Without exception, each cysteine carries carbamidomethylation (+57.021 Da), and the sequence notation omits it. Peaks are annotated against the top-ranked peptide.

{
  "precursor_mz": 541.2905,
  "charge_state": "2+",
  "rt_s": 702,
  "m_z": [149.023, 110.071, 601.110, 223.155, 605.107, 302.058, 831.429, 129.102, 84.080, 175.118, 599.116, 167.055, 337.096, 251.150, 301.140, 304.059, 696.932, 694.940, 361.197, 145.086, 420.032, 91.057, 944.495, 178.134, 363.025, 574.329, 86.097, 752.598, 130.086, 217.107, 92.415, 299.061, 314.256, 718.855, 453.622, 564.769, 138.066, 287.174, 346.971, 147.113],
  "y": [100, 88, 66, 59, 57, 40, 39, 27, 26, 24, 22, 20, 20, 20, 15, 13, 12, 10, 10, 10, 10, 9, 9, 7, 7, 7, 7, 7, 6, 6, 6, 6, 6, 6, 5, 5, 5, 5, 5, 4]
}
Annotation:
175.118 y1
574.329 y5
831.429 y7
251.150 b2
361.197 b3-H2O
223.155 a2
84.080 immonium K-NH3
86.097 immonium L/I
110.071 immonium H
Call: HIQEEAAKR, 0.90
Modified residues: none
Formula: C45H76N16O15
Theoretical neutral mass: 1080.5676 Da
Share of listed intensity explained: 35%
Bonds covered: 3 of 8
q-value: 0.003
Source protein: threonine--tRNA ligase (A0A5K4F761)
Location: 284-292
Protein's organism: Schistosoma mansoni
Observed mass: 1080.566 Da
Residues the ladder does not order: H1-I2, Q3-E4, E5-K8

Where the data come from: Species sampled: Schistosoma mansoni. Recorded for this sample: material: male posterior third (back end); time: adult, 45 days after mouse infection; sex: male. The protease here was trypsin.